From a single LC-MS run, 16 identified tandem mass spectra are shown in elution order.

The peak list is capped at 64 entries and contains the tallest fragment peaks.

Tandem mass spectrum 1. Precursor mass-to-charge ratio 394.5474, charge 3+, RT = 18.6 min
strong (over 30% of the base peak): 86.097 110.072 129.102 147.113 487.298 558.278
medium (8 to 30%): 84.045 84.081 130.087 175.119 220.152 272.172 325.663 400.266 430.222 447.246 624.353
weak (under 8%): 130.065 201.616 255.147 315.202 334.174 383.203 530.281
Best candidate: RSWQHSKPR
Confidence in the match: 99%
Alternatives: none
Marked peaks: Q-NH3 immonium = 84.045, K-NH3 immonium = 84.081, H immonium = 110.072, y(1) = 175.119, y(2)-NH3 = 255.147, y(2) = 272.172, y(3) = 400.266, b(3) = 430.222, y(4) = 487.298, a(4) = 530.281, b(4) = 558.278, y(5) = 624.353

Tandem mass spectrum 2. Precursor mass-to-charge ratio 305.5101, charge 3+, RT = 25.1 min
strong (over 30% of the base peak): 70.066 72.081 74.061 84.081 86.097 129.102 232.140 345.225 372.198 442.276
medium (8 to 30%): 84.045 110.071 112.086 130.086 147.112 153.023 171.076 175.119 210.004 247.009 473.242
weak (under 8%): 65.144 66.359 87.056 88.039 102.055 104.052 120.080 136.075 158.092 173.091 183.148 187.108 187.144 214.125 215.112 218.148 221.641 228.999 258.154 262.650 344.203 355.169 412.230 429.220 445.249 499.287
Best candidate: RTNTPIGR
Confidence in the match: 99%
Alternatives: none
Marked peaks: P immonium = 70.066, T immonium = 74.061, L/I immonium = 86.097, N immonium = 87.056, R-NH3 immonium = 112.086, y(1)-NH3 = 158.092, y(1) = 175.119, y(2)-NH3 = 215.112, y(4)^2+ = 221.641, y(2) = 232.140, b(2) = 258.154, a(3) = 344.203, y(3) = 345.225, b(3)-NH3 = 355.169, b(3) = 372.198, y(4) = 442.276, a(4) = 445.249, b(4) = 473.242

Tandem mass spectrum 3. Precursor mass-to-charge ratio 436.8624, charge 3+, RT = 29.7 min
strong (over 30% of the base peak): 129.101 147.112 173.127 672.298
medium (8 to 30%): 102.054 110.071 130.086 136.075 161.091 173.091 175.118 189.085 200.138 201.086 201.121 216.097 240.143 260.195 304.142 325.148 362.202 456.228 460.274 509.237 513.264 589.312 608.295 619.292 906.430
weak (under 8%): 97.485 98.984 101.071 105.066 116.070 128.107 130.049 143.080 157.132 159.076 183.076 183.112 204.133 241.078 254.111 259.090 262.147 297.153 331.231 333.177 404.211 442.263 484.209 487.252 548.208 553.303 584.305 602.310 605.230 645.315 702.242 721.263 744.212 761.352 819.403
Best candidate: RM[Oxidation]EDGDEEALK
Confidence in the match: 99%
Alternatives: none
Marked peaks: E immonium = 102.054, y(1)-H2O = 129.101, y(1)-NH3 = 130.086, y(1) = 147.112, b(2)-CH4SO = 240.143, y(2) = 260.195, b(2) = 304.142, y(3) = 331.231, y(4)-H2O = 442.263, y(4) = 460.274, b(4)-CH4SO = 484.209, b(4) = 548.208, y(5) = 589.312, b(5) = 605.230, b(6)-H2O = 702.242
Probable second peptide in the scan: TSSQSSIYGHSR [z=3] - y(1) = 175.118, b(2) = 189.085, y(2) = 262.147, y(4) = 456.228, y(5) = 619.292, y(7) = 819.403, y(8) = 906.430

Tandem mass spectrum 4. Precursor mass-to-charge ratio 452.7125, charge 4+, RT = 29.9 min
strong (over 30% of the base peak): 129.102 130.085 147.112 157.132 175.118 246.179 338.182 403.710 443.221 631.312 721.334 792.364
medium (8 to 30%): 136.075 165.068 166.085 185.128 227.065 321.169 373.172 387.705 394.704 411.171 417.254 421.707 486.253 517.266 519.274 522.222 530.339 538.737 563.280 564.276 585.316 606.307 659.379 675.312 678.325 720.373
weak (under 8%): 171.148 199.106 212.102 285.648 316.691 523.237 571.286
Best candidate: DKEIVM[Oxidation]PEEHHGNEK
Confidence in the match: 90%
Alternatives: none
Marked peaks: y(1)-H2O = 129.102, y(1)-NH3 = 130.085, y(1) = 147.112, b(3) = 373.172, b(4) = 486.253, y(9)^2+ = 538.737, b(5) = 585.316, y(6) = 721.334

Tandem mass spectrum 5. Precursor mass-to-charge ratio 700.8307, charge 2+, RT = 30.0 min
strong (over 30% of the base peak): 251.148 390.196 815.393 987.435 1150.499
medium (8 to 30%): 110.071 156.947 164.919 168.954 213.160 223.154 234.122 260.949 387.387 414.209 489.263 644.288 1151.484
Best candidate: LHYGDGPDENRK
Confidence in the match: 90%
Alternatives: none
Marked peaks: H immonium = 110.071, a(2) = 223.154, b(2) = 251.148, b(3) = 414.209, y(11)^2+ = 644.288, y(7) = 815.393, y(9) = 987.435, y(10) = 1150.499

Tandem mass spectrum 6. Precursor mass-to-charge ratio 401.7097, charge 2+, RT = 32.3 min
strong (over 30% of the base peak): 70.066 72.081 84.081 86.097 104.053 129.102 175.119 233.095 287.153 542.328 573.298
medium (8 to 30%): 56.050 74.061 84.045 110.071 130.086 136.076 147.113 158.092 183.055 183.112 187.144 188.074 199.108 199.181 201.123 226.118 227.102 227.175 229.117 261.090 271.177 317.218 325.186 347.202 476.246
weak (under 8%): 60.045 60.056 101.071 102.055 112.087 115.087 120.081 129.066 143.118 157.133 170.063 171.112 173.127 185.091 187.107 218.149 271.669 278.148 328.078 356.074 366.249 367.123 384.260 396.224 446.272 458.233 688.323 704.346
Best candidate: LDPETAR as its M+1 isotope
Confidence in the match: 85%
Alternatives: MEPQVAK (10%)
Another sequence also explains some of the peaks.
Marked peaks (first sequence): P immonium = 70.066, T immonium = 74.061, E-H2O immonium = 84.045, L/I immonium = 86.097, E immonium = 102.055, R-NH3 immonium = 112.087, y(1)-NH3 = 158.092, y(1) = 175.119, PE-CO internal = 199.108, a(2) = 201.123, PE internal = 227.102, b(2) = 229.117, y(5)-H2O^2+ = 278.148, y(5)^2+ = 287.153, y(3) = 347.202, y(4)-H2O = 458.233, y(4) = 476.246, y(5) = 573.298, y(6) = 688.323

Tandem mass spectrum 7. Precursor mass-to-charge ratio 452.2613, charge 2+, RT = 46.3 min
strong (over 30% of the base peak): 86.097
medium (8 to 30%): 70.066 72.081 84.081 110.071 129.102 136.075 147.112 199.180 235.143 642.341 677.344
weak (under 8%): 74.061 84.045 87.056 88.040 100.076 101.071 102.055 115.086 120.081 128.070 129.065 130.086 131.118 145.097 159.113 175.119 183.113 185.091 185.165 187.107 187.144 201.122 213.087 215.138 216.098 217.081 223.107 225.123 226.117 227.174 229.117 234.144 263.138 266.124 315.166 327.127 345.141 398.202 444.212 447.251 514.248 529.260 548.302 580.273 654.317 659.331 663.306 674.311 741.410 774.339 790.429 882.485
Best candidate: LLETNVSK
Confidence in the match: 99%
Alternatives: none
Marked peaks: V immonium = 72.081, T immonium = 74.061, E-H2O immonium = 84.045, K-NH3 immonium = 84.081, L/I immonium = 86.097, N immonium = 87.056, E immonium = 102.055, y(1)-H2O = 129.102, y(1)-NH3 = 130.086, y(1) = 147.112, VS-CO internal = 159.113, VS internal = 187.107, a(2) = 199.180, TN internal = 216.098, b(2) = 227.174, y(2) = 234.144, TNV internal = 315.166, ETN-H2O internal = 327.127, ETN internal = 345.141, y(4) = 447.251, y(5) = 548.302, y(6)-H2O = 659.331, y(6) = 677.344, y(7) = 790.429

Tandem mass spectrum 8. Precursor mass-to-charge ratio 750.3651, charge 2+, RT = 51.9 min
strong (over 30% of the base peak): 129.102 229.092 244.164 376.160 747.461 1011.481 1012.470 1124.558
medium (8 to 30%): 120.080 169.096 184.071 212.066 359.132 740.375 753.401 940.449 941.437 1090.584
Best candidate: NNFLAENSHTQPK
Confidence in the match: 90%
Alternatives: none
Marked peaks: F immonium = 120.080, y(1)-H2O = 129.102, b(2)-NH3 = 212.066, b(2) = 229.092, y(2) = 244.164, b(3)-NH3 = 359.132, b(3) = 376.160, y(8) = 940.449, y(9) = 1011.481, y(10) = 1124.558

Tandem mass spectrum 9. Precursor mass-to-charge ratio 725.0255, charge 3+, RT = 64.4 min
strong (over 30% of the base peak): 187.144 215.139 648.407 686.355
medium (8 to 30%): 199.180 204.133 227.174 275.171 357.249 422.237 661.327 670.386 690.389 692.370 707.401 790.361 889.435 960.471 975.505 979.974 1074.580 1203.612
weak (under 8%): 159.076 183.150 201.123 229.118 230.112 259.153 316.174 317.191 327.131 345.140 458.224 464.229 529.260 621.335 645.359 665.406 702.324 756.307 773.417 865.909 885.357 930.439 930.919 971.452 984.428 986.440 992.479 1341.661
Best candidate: TIVESSSEHEVTTQSSNPIK
Confidence in the match: 90%
Alternatives: none
Marked peaks: a(2) = 187.144, VT internal = 201.123, b(2) = 215.139, VE internal = 229.118, TQ internal = 230.112, y(3) = 357.249, y(6) = 645.359, y(7) = 773.417, y(16)^2+ = 865.909, y(17)^2+ = 930.439, y(18)-NH3^2+ = 971.452, y(9) = 975.505, y(18)^2+ = 979.974, y(10) = 1074.580, y(11) = 1203.612

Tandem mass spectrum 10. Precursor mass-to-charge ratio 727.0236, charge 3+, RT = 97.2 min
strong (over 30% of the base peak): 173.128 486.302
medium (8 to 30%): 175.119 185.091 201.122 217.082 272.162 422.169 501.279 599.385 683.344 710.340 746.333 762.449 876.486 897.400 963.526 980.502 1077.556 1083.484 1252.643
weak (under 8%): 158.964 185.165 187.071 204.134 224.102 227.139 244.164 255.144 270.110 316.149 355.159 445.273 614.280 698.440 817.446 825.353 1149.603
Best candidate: EGTTSGVNPSTANSNYLPLTR
Confidence in the match: 90%
Alternatives: none
Marked peaks: y(1) = 175.119, PS internal = 185.091, b(2) = 187.071, b(3)-H2O = 270.110, y(4) = 486.302, y(5) = 599.385, b(7)-H2O = 614.280, b(8) = 746.333, y(6) = 762.449, y(7) = 876.486, y(8) = 963.526, y(9) = 1077.556

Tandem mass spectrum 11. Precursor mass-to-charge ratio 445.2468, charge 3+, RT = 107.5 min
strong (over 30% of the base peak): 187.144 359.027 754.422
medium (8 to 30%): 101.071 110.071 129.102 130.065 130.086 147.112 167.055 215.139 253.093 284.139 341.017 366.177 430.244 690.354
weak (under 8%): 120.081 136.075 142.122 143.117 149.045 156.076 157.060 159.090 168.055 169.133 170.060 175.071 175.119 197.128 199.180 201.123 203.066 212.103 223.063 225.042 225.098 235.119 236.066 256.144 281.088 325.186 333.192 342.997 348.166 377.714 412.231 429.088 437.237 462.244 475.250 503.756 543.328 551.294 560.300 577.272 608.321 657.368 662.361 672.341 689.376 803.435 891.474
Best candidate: TILDHPNIPWK
Confidence in the match: 99%
Alternatives: none
Marked peaks: H immonium = 110.071, y(1)-H2O = 129.102, y(1)-NH3 = 130.086, y(1) = 147.112, W immonium = 159.090, a(2) = 187.144, b(2)-H2O = 197.128, PN internal = 212.103, b(2) = 215.139, DH-CO internal = 225.098, HP internal = 235.119, DH internal = 253.093, PW-CO internal = 256.144, PW internal = 284.139, PNI internal = 325.186, y(2) = 333.192, LDH internal = 366.177, y(6)^2+ = 377.714, y(3)-H2O = 412.231, y(3) = 430.244, HPNI internal = 462.244, y(8)^2+ = 503.756, y(4) = 543.328, y(9)-H2O^2+ = 551.294, y(9)^2+ = 560.300, y(10)-NH3^2+ = 608.321, y(5) = 657.368, y(6) = 754.422, y(7) = 891.474

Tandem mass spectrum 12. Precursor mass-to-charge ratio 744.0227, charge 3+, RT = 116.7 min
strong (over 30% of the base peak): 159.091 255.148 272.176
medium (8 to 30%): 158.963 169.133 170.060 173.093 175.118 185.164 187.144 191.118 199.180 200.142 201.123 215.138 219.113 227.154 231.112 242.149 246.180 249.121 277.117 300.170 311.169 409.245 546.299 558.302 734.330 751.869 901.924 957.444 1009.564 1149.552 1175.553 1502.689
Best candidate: WLQFEESEGDEKTIEYVK
Confidence in the match: 90%
Alternatives: none
Marked peaks: W immonium = 159.091, y(2) = 246.180, a(2) = 272.176, b(2) = 300.170, y(3) = 409.245, y(15)^2+ = 901.924, y(16)-NH3^2+ = 957.444, y(8) = 1009.564

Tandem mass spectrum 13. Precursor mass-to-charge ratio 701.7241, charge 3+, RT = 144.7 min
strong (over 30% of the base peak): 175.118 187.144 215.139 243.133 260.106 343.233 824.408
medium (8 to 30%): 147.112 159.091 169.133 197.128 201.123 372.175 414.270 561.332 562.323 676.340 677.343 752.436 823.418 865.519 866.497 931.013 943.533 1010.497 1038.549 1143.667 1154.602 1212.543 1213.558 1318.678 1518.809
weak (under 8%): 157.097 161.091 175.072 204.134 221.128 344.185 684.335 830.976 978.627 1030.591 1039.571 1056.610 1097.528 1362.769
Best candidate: LEEAAARPLSLEYVFAPVK
Confidence in the match: 99%
Alternatives: none
Marked peaks: y(1) = 147.112, PV-CO internal = 169.133, PV internal = 197.128, LS internal = 201.123, a(2) = 215.139, b(2) = 243.133, y(3) = 343.233, a(3) = 344.185, b(3) = 372.175, y(4) = 414.270, y(5) = 561.332, y(15)^2+ = 830.976, y(16)^2+ = 866.497, y(17)^2+ = 931.013, b(10) = 1038.549, y(12) = 1362.769

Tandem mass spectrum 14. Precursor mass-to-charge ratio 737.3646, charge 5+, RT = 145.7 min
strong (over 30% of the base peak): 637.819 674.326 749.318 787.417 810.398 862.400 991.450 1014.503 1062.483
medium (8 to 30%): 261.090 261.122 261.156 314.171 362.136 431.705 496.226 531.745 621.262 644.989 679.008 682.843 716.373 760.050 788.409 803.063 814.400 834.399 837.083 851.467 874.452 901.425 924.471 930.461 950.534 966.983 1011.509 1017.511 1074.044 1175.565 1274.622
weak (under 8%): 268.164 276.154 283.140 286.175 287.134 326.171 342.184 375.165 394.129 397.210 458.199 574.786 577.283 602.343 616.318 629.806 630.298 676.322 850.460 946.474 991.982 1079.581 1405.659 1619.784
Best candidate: GDREYQLEALTEMLTGQKPTGPGGAASHLPNAMNK
Confidence in the match: 99%
Alternatives: none
Marked peaks: EM internal = 261.090, y(2) = 261.156, ALT-H2O internal = 268.164, PNA internal = 283.140, ALT internal = 286.175, TGQ internal = 287.134, LEA internal = 314.171, TEM internal = 362.136, b(6)^2+ = 375.165, b(7)^2+ = 431.705, b(4) = 458.199, b(8)^2+ = 496.226, b(9)^2+ = 531.745, y(5) = 577.283, b(5) = 621.262, b(11)-H2O^2+ = 629.806, b(11)-NH3^2+ = 630.298, y(20)^3+ = 644.989, y(6) = 674.326, y(14)^2+ = 682.843, y(22)^3+ = 716.373, b(6) = 749.318, y(23)^3+ = 760.050, y(7) = 787.417, y(24)^3+ = 803.063, y(17)^2+ = 810.398, b(7) = 862.400, y(18)^2+ = 874.452, y(8) = 924.471, y(20)^2+ = 966.983, b(8) = 991.450, y(9) = 1011.509, y(21)^2+ = 1017.511, b(9) = 1062.483, y(22)^2+ = 1074.044, b(10) = 1175.565, b(12) = 1405.659, y(17) = 1619.784

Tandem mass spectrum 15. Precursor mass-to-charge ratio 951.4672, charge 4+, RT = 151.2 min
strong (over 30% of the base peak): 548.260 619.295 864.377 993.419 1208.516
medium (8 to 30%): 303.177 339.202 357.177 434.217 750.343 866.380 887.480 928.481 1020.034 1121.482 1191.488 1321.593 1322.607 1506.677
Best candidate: LNESPLQGTNKPGISEAFISNVNAISQENMANMQR
Confidence in the match: 90%
Alternatives: none
Marked peaks: y(2) = 303.177, PLQ internal = 339.202, b(3) = 357.177, y(3) = 434.217, y(4) = 548.260, y(5) = 619.295, y(6) = 750.343, y(7) = 864.377, y(8) = 993.419, y(9) = 1121.482, y(10)-NH3 = 1191.488, y(10) = 1208.516, y(11) = 1321.593, y(11) iso1 = 1322.607, y(13) = 1506.677

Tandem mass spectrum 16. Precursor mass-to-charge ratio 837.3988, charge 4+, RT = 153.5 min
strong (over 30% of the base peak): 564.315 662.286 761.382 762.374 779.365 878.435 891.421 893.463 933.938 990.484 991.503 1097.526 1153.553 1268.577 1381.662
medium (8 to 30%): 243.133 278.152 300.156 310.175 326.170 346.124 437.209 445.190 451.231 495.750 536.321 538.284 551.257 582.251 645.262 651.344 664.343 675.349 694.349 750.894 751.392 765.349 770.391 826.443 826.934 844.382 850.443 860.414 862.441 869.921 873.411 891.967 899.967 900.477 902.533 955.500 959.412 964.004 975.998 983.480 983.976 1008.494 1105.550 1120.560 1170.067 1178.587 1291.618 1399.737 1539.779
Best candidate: ALEHLSEIDKDGNVSEEVIDYVESHDLYK
Confidence in the match: 90%
Alternatives: none
Marked peaks: LE internal = 243.133, y(2) = 310.175, SEE internal = 346.124, y(7)-H2O^2+ = 437.209, SEID internal = 445.190, b(4) = 451.231, y(8)^2+ = 495.750, a(5) = 536.321, y(4) = 538.284, b(5) = 564.315, b(6) = 651.344, y(5) = 675.349, b(14)^2+ = 761.382, y(6) = 762.374, b(16)-H2O^2+ = 860.414, y(14)^2+ = 869.921, y(7)-H2O = 873.411, y(7) = 891.421, b(8) = 893.463, b(17)^2+ = 933.938, b(18)^2+ = 983.480, b(18)^2+ iso1 = 983.976, y(8) = 990.484, b(9) = 1008.494, b(20)^2+ = 1097.526, y(9) = 1153.553, y(20)^2+ = 1170.067, y(10) = 1268.577, b(12)-NH3 = 1291.618, y(11) = 1381.662

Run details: Sample source (organism): Saccharomyces cerevisiae. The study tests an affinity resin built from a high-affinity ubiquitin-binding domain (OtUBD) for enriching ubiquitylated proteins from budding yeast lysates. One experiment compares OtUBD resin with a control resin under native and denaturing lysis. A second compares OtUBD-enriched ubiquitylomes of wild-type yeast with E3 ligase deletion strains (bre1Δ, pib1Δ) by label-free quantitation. Sample details: material: whole cell lysate, affinity pulldown eluate; medium: YPD; time: mid-exponential phase. The peptides come from proteins digested with trypsin. The peptides were measured on Q Exactive.